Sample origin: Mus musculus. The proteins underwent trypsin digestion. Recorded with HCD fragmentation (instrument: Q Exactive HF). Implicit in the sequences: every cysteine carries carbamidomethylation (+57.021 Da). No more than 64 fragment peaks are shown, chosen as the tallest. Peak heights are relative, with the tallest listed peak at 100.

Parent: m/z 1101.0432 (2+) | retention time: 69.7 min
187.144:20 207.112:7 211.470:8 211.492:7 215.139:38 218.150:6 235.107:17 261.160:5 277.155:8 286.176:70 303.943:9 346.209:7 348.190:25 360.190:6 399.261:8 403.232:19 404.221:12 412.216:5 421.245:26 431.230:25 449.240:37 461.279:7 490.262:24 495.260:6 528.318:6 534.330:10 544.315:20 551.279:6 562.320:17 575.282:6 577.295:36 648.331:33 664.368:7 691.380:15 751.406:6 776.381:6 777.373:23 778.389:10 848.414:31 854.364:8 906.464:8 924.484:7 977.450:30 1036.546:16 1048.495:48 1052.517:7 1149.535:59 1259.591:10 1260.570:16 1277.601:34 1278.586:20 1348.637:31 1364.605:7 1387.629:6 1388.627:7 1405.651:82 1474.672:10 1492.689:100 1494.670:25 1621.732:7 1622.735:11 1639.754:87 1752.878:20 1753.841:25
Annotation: 187.144 = a2; 207.112 = AY-CO internal; 215.139 = b2; 218.150 = y2; 235.107 = AY internal; 261.160 = LF internal; 277.155 = YL internal; 286.176 = b3; 346.209 = y4; 348.190 = LAY internal; 403.232 = y5; 421.245 = a4; 431.230 = b4-H2O; 449.240 = b4; 461.279 = LAYL internal; 490.262 = y6; 495.260 = AYLF internal; 534.330 = a5; 544.315 = b5-H2O; 562.320 = b5; 577.295 = y7; 648.331 = y8; 691.380 = b6-H2O; 777.373 = y9; 848.414 = y10; 906.464 = b9-H2O; 924.484 = b9; 977.450 = y11; 1048.495 = y12; 1149.535 = y13; 1259.591 = y14-H2O; 1260.570 = y14-NH3; 1277.601 = y14; 1348.637 = y15; 1388.627 = y16-NH3; 1405.651 = y16; 1474.672 = y17-H2O; 1492.689 = y17; 1621.732 = y18-H2O; 1622.735 = y18-NH3; 1639.754 = y18
First choice: TLAYLFSGAQTAEAEASSGGAAK
Est. probability: 99%
Elemental formula: C95H149N25O35; Mass error: +3.2 ppm; Source protein: Myosin-2 (Myh2, G3UW82); Stretches of unproven order: T1-L2, G20-A21, A22-K23